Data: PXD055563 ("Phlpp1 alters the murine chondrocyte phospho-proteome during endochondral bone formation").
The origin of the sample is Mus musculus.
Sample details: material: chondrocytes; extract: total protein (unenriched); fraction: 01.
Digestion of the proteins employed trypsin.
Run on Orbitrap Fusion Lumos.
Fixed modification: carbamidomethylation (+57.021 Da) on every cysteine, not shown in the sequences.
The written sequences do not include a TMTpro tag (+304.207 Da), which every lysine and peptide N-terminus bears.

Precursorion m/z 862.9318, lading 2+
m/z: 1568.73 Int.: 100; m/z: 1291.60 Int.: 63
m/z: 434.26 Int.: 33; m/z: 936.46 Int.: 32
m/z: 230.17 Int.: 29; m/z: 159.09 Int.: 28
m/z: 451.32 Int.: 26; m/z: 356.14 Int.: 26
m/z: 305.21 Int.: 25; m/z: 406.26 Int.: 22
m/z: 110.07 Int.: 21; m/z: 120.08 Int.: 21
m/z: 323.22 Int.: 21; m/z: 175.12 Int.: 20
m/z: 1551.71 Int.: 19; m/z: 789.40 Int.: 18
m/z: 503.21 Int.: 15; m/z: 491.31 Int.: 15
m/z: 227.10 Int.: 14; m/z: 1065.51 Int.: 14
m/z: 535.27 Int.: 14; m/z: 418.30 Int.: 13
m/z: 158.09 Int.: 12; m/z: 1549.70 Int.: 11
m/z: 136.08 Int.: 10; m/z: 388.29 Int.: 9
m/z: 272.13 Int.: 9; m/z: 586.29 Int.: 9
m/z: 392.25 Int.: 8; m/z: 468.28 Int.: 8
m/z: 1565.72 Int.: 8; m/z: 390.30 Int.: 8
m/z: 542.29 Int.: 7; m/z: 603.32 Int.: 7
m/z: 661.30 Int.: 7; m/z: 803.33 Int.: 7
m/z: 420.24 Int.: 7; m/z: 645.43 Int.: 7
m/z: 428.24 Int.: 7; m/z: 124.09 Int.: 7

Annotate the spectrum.
175.12 [y1], 603.32 [y6], 1065.51 [y9], 1291.60 [y11], 434.26 [b1], 789.40 [b4], 936.46 [b5], 158.09 [y1-17], 272.13 [y3-17], 586.29 [y6-17], 406.26 [a1], 356.14 [int(PEE)], 503.21 [int(PEEF)], 803.33 [int(PEEFWN)], 120.08 [immonium F], 159.09 [immonium W], 305.21 [whole tag]

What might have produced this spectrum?
EPEEFWNSLGGR
Estimated probability: 0.99

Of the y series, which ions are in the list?
y1, y6, y9 and y11.

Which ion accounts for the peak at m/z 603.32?
Peak at m/z 603.32, assigned y6: the last 6 residues (NSLGGR), charge 1+.

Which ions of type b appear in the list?
b1, b4 and b5.